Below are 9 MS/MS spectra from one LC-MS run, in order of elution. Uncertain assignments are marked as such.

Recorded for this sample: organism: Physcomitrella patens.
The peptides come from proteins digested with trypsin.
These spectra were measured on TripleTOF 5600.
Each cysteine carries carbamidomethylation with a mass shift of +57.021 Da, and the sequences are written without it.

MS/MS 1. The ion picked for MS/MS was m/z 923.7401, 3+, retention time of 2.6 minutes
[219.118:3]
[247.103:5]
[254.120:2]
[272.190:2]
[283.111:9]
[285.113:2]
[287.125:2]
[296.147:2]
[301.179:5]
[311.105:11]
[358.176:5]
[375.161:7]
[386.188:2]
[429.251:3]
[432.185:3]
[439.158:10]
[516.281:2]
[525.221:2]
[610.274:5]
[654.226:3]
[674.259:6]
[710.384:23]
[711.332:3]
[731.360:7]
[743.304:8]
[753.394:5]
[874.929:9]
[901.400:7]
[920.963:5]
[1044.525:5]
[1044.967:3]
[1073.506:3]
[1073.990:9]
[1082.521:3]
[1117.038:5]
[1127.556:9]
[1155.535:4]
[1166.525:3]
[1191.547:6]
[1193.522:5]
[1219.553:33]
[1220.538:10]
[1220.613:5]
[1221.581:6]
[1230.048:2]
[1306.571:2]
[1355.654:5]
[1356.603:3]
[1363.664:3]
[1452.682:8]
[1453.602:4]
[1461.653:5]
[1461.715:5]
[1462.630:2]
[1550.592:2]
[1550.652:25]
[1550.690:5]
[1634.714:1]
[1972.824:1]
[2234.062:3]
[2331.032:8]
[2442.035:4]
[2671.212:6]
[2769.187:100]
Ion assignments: 283.111: a(2); 311.105: b(2); 358.176: internal PPY; 429.251: y(5); 432.185: b(4)-CH4SO; 439.158: b(3); 516.281: y(6); 610.274: b(12)++; 710.384: y(8); 1044.967: y(21)++; 1117.038: y(25)-H3PO4++; 1219.553: b(12); 1230.048: y(26)++; 1452.682: y(16)-H3PO4; 1453.602: y(15); 1550.652: y(16); 2331.032: y(25); 2442.035: y(26)-NH3; 2769.187: prec
Peptide call: M[Oxidation]YQGGAGGERPVPPYGGSDS[Phospho]PPSGAGPK
Confidence: 0.70
Next best: M[Oxidation]YQGGAGGERPVPPYGGS[Phospho]DSPPSGAGPK (prob. 0.20); something else (prob. 0.10)
Same sequence; the site is what is uncertain.

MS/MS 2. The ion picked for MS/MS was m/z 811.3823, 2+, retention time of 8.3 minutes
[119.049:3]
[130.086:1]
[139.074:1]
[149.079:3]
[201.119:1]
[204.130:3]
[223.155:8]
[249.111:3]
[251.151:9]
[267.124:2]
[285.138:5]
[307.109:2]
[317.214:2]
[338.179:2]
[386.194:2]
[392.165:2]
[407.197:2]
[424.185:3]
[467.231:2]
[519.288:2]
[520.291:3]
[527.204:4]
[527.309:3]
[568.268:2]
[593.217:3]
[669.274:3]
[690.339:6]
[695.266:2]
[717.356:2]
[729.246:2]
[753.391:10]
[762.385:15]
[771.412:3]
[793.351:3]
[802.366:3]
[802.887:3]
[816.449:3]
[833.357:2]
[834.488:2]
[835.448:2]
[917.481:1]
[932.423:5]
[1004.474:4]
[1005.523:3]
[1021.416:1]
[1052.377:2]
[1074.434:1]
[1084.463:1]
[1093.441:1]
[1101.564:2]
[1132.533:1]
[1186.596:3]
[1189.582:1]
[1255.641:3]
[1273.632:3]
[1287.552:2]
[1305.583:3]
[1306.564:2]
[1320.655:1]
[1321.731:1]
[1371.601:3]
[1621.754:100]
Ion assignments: 130.086: y(1)-NH3; 223.155: a(2); 251.151: b(2); 317.214: y(3); 338.179: b(3); 407.197: b(4)-H2O; 520.291: b(5)-H2O; 690.339: y(7); 762.385: prec-H3PO4++; 771.412: y(8)-H2O; 802.366: prec-H2O++; 833.357: b(7); 917.481: y(9); 932.423: b(8); 1005.523: b(10)-H3PO4; 1084.463: y(10); 1186.596: y(12)-H3PO4; 1273.632: y(13)-H3PO4; 1287.552: b(12)-H2O; 1320.655: b(13)-H3PO4; 1371.601: y(13); 1621.754: prec
Peptide call: HLSSLS[Phospho]QVGNSDIGK
Confidence: 0.75
Next best: HLSS[Phospho]LSQVGNSDIGK (prob. 0.25)
Same sequence; the site is what is uncertain.

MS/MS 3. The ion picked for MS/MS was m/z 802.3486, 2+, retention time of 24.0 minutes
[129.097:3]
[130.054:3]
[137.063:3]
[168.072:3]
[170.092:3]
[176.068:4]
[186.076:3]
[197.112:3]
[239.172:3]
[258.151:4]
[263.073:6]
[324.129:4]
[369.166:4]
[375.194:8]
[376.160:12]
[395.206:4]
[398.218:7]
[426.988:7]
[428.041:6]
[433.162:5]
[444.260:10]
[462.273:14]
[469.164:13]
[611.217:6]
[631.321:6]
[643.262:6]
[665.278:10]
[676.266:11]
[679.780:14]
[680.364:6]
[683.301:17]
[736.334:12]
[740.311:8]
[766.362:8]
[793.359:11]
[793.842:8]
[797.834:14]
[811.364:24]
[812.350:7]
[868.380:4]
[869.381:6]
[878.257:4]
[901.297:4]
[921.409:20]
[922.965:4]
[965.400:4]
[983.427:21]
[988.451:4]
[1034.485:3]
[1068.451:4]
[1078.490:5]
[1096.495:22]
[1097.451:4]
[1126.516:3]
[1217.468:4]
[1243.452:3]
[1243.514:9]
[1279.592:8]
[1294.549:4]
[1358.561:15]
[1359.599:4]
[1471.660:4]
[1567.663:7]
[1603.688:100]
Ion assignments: 469.164: b(4); 665.278: b(6)-H2O; 679.780: b(13)++; 683.301: b(6); 736.334: b(14)++; 740.311: b(7); 793.359: prec-H2O++; 793.842: prec-NH3++; 811.364: b(8); 868.380: b(9); 921.409: y(9); 965.400: b(10)-H2O; 1034.485: y(10); 1078.490: b(11)-H2O; 1096.495: b(11); 1243.514: b(12); 1358.561: b(13); 1471.660: b(14); 1603.688: prec
Peptide call: HESDTLGAGDIM[Oxidation]DLN
Confidence: 0.99

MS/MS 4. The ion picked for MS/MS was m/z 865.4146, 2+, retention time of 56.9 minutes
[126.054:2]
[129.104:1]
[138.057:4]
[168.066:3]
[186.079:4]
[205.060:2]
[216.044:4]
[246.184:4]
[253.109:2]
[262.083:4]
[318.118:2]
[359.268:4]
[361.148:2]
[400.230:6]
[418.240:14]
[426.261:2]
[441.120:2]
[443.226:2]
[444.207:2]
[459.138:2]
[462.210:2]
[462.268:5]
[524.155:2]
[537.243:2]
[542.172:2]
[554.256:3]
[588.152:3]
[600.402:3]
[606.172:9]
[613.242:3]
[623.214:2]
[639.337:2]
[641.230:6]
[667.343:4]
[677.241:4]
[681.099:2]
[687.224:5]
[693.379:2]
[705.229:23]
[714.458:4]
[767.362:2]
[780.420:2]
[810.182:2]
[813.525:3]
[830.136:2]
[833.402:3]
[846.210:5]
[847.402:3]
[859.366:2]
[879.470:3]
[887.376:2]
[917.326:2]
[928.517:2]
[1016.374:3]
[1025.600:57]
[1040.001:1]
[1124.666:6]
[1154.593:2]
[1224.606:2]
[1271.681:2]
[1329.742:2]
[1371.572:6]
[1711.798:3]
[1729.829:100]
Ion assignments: 129.104: y(1)-H2O; 216.044: a(1); 246.184: y(2); 359.268: y(3); 441.120: b(4)-H2O; 554.256: internal PDVNQ; 588.152: b(5)-H2O; 600.402: y(5); 606.172: b(5); 667.343: internal PDVNQI; 677.241: a(6); 687.224: b(6)-H2O; 693.379: y(13)++; 705.229: b(6); 714.458: y(6); 813.525: y(7); 917.326: b(8); 1016.374: b(9); 1025.600: y(9); 1124.666: y(10); 1271.681: y(11); 1371.572: b(12); 1729.829: prec
Peptide call: Y[Phospho]TGGM[Oxidation]VPDVNQIIVK
Confidence: 0.50
Next best: Y[Phospho]TGGM[Oxidation]VPDVNQLIVK (prob. 0.50)
I/L variants: identical fragment masses.

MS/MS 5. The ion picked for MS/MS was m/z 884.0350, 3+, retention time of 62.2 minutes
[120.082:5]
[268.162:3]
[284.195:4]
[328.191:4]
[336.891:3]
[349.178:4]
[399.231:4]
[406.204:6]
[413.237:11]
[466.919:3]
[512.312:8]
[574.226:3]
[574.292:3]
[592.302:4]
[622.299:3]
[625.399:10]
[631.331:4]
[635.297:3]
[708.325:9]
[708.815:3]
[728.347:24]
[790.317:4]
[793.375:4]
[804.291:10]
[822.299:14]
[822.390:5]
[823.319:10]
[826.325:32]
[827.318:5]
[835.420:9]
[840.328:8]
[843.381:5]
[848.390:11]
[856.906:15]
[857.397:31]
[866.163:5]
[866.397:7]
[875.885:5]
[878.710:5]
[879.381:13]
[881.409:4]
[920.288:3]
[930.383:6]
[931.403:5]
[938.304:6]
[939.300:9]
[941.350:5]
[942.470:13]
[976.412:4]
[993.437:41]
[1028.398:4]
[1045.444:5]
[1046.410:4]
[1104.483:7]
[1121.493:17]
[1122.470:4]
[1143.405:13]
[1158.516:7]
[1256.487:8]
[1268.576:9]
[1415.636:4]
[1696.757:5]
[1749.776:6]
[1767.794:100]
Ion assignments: 120.082: imm(F); 349.178: y(3); 406.204: y(4); 708.325: y(7); 840.328: b(8)-H3PO4; 848.390: y(16)-NH3++; 856.906: y(16)++; 879.381: y(9); 920.288: b(8)-H2O; 938.304: b(8); 976.412: y(10)-NH3; 993.437: y(10); 1104.483: y(11)-NH3; 1121.493: y(11); 1268.576: y(12); 1415.636: y(13)
Peptide call: TS[Phospho]SYGNTM[Oxidation]PSLFFQNGNSSQGSSR
Confidence: 0.30
Next best: TSS[Phospho]YGNTM[Oxidation]PSLFFQNGNSSQGSSR (prob. 0.25); T[Phospho]SSYGNTM[Oxidation]PSLFFQNGNSSQGSSR (prob. 0.15); TSSYGNT[Phospho]M[Oxidation]PSLFFQNGNSSQGSSR (prob. 0.10); something else (prob. 0.20)
Same sequence; the site is what is uncertain.

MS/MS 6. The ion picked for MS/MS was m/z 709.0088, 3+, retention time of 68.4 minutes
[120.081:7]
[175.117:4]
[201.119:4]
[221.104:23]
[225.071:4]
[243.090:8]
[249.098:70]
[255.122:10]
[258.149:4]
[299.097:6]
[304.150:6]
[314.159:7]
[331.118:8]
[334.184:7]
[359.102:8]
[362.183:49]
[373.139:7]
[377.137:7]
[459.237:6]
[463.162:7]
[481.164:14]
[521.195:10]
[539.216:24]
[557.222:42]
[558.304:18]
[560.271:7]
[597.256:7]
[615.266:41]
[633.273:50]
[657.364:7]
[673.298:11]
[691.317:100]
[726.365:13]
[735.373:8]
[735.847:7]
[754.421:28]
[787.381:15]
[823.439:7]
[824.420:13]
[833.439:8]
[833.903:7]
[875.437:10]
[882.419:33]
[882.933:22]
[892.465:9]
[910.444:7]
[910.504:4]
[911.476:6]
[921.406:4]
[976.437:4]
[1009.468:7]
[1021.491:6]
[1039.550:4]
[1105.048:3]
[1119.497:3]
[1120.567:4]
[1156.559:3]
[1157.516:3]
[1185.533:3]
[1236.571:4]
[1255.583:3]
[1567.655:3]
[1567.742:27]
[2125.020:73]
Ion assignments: 120.081: imm(F); 221.104: a(2); 249.098: b(2); 258.149: y(2)-H2O; 334.184: a(3); 362.183: b(3); 459.237: b(4); 558.304: b(5); 560.271: internal PSFVE; 657.364: y(5); 735.373: y(13)-H3PO4++; 735.847: y(12)++; 754.421: y(6); 823.439: y(7)-H3PO4; 833.439: y(15)-H3PO4++; 833.903: y(14)++; 882.419: y(15)++; 921.406: y(7); 1119.497: y(9)-H2O; 1236.571: y(10); 1567.742: y(13); 2125.020: prec
Peptide call: [Gln->pyro-Glu]-QHLPVPSFVESS[Phospho]PPRQEK
Confidence: 0.95

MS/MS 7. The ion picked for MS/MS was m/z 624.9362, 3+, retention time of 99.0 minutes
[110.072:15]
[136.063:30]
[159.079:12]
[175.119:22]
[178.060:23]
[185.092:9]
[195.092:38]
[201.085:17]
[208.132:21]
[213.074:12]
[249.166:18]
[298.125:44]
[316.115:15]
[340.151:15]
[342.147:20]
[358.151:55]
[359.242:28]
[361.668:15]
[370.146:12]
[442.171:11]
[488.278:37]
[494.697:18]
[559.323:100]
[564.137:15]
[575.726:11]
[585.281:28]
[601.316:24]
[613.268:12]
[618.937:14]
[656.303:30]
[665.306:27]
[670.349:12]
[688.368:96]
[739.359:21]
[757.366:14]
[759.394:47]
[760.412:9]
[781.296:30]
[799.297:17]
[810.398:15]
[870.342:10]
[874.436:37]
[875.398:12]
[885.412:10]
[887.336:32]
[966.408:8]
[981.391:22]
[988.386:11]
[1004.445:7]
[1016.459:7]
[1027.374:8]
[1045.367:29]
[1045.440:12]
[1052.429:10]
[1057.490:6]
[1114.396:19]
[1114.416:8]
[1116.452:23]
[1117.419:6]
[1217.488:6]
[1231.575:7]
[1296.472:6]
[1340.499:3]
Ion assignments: 175.119: y(1); 316.115: internal AED; 359.242: y(3); 488.278: y(4); 559.323: y(5); 618.937: prec-H2O+++; 670.349: y(6)-H2O; 688.368: y(6); 759.394: y(7); 781.296: b(8)-H2O; 799.297: b(8); 870.342: b(9); 874.436: y(8); 1057.490: y(10)-NH3; 1114.396: b(11); 1296.472: b(13)-H2O
Peptide call: KGSS[Phospho]NSGTAEDAEAEAIR
Confidence: 0.35
Next best: KGSSNS[Phospho]GTAEDAEAEAIR (prob. 0.30); KGS[Phospho]SNSGTAEDAEAEAIR (prob. 0.30)
Same sequence; the site is what is uncertain.

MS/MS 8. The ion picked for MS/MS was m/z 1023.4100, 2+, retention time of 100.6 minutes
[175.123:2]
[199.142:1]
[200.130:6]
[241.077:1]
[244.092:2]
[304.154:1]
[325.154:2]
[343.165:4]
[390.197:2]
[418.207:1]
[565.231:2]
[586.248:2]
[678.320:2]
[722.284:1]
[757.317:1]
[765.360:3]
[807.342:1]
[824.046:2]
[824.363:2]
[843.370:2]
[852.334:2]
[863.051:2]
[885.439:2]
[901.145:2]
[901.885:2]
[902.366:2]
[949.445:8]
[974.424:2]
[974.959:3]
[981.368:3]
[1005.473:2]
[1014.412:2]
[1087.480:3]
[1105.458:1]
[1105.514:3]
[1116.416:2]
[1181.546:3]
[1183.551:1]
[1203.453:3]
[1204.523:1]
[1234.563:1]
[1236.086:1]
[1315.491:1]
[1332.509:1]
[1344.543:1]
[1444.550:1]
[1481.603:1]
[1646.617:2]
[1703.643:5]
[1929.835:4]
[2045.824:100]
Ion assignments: 244.092: b(2); 325.154: b(3)-H2O; 343.165: b(3); 418.207: y(3); 565.231: y(4); 586.248: b(6); 678.320: y(5); 722.284: y(12)-NH3++; 765.360: y(6); 852.334: y(15)++; 885.439: y(8)-CH4SO; 949.445: y(8); 974.424: prec-H3PO4++; 1014.412: prec-H2O++; 1105.514: y(10)-H3PO4; 1203.453: y(10); 1315.491: y(11)-NH3; 1332.509: y(11); 1481.603: b(14); 1646.617: y(14); 1703.643: y(15); 2045.824: prec
Peptide call: NEVGGEQESS[Phospho]PSSLM[Oxidation]NER
Confidence: 0.75
Next best: NEVGGEQES[Phospho]SPSSLM[Oxidation]NER (prob. 0.20)
Same sequence; the site is what is uncertain.

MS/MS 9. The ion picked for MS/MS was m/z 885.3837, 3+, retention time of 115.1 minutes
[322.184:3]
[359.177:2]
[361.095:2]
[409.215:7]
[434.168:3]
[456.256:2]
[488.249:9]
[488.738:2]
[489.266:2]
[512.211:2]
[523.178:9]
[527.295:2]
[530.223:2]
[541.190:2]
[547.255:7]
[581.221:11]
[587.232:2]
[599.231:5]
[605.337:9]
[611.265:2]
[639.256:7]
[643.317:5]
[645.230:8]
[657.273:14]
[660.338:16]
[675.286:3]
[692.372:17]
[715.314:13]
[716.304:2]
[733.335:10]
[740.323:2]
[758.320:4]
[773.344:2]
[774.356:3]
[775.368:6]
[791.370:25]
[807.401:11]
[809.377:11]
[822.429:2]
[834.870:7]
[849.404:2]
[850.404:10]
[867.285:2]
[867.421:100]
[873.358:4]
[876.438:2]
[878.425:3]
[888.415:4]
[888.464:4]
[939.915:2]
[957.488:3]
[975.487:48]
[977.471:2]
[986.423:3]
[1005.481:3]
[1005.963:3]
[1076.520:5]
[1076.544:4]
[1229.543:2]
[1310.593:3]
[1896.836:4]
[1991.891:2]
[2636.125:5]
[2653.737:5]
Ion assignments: 322.184: y(2); 409.215: y(3); 434.168: b(4)-H3PO4; 488.249: y(9)++; 547.255: b(5)-H3PO4; 605.337: y(5); 645.230: b(5); 660.338: b(6)-H3PO4; 692.372: y(6); 758.320: b(6); 775.368: b(7)-H3PO4; 807.401: y(7); 834.870: y(15)++; 878.425: y(8); 888.464: b(8)-H3PO4; 939.915: y(17)-H2O++; 957.488: y(9)-H2O; 975.487: y(9); 986.423: b(8); 1076.544: y(10); 1310.593: y(12); 1896.836: y(17); 1991.891: y(18)-H2O
Peptide call: S[Phospho]YSNLLDLNEDSM[Oxidation]TPADSPVSFR
Confidence: 0.50
Next best: SYS[Phospho]NLLDLNEDSM[Oxidation]TPADSPVSFR (prob. 0.45)
Same sequence; the site is what is uncertain.